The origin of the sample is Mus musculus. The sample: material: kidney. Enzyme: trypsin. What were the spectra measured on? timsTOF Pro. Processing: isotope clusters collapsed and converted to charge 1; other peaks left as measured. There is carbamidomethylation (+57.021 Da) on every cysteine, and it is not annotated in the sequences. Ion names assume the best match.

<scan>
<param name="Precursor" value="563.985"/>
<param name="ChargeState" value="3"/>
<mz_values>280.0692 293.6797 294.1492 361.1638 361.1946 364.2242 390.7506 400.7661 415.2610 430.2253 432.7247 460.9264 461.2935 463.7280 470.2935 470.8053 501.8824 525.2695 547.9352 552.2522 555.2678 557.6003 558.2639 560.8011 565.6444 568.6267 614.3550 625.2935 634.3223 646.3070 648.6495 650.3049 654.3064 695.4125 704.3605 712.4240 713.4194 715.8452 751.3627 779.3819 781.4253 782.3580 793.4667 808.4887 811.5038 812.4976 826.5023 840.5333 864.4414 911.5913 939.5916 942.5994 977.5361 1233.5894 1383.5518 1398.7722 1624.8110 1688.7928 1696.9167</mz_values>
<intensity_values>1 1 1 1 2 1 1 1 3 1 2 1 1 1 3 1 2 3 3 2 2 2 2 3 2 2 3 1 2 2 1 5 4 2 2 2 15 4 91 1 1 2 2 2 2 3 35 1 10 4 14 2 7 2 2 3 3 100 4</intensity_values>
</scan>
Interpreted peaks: none
Suggested sequence: none found
Observed mass: 1688.933 Da